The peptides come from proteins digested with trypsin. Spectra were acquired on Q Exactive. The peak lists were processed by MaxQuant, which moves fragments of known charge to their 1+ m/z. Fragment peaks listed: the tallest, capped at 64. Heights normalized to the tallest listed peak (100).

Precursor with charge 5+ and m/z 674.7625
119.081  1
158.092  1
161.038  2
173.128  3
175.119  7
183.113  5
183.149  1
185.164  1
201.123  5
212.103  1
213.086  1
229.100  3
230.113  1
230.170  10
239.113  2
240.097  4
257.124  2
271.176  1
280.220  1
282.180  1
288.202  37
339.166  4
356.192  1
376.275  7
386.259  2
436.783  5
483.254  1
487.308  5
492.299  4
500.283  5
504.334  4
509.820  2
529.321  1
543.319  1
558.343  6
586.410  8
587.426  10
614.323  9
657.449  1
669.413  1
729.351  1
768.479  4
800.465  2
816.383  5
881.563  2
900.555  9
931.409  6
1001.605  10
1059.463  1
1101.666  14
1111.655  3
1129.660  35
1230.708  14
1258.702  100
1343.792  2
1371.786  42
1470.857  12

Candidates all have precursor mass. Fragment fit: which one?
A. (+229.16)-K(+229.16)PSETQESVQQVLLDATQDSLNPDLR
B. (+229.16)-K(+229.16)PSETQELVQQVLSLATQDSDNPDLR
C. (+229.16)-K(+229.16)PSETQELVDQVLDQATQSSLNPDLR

Answer: B, (+229.16)-K(+229.16)PSETQELVQQVLSLATQDSDNPDLR. Matched b and y ions by option: 11 for A, 16 for B and 12 for C.

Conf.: secure
Interpreted peaks: 1258.702 is b7+ | 1371.786 is b8+ | 288.202 is y2+ | 1129.660 is b6+ | 1101.666 is a6+ | 1230.708 is a7+ | 1470.857 is b9+ | 230.170 is intact tag | 587.426 is b1+ | 1001.605 is b5+ | 614.323 is y5+ | 900.555 is b4+ | 175.119 is y1+ | 931.409 is y8+ | 500.283 is y4+ | 201.123 is LS internal | 183.113 is LS-H2O internal | 816.383 is y7+ | 492.299 is b5-H2O++ | 173.128 is LS-CO internal | 1111.655 is b6-H2O+ | 1343.792 is a8+ | 386.259 is b3++ | 257.124 is QQ internal | 271.176 is y2-NH3+ | 729.351 is y6+ | 213.086 is PD internal | 230.113 is TQ internal | 1059.463 is y9+ | 158.092 is y1-NH3+ | 212.103 is NP internal | 356.192 is VQQ internal | 483.254 is y4-NH3+